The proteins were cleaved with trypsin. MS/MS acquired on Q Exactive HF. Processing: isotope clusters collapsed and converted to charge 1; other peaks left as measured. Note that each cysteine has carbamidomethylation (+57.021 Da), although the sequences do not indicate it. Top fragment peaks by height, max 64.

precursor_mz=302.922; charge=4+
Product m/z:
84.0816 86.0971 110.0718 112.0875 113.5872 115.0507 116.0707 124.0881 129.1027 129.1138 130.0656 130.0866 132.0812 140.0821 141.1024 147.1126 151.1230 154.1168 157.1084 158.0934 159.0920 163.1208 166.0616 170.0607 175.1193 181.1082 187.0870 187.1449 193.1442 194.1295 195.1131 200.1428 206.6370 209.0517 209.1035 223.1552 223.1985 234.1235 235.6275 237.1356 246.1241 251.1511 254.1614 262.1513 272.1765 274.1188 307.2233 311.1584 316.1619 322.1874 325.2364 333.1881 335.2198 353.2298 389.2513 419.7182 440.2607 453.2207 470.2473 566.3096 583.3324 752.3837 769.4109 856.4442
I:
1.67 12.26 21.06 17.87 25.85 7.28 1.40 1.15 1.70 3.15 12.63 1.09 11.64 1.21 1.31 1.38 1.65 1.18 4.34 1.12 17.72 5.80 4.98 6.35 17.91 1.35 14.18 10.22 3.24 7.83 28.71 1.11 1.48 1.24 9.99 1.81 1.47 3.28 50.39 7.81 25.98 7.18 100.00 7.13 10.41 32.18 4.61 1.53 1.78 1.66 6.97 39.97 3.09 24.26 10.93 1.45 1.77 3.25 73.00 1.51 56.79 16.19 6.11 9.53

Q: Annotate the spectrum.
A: {"y1 +R": 175.1193, "y2 +S": 262.1513, "y3 +A": 333.1881, "y4 +H": 470.2473, "y4^2": 235.6275, "y5 +I": 583.3324, "y5^3": 195.1131, "y6 +W": 769.4109, "y7 +S": 856.4442, "b2 +RP": 254.1614, "b3 +V": 353.2298, "b4 +S": 440.2607, "y1-H2O": 157.1084, "y1-NH3": 158.0934, "y3-NH3": 316.1619, "y4-NH3": 453.2207, "y5-NH3": 566.3096, "y6-NH3": 752.3837, "y7-H2O^2": 419.7182, "b2-NH3": 237.1356, "b3-H2O": 335.2198, "a1": 129.1138, "a3": 325.2364, "int(HA-CO)": 181.1082, "int(HA)": 209.1035, "int(IH-CO)": 223.1552, "int(SW-CO)": 246.1241, "int(IH)": 251.1511, "int(SW)": 274.1188, "int(IHA)": 322.1874, "immonium L/I": 86.0971, "immonium H": 110.0718, "immonium R-NH3": 112.0875, "immonium W": 159.0920}

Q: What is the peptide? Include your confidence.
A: RPVSWIHASR (0.99)

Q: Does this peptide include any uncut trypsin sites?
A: No.

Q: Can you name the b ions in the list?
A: b2, b3 and b4.

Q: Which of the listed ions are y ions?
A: y1, y2, y3, y4, y5, y6 and y7.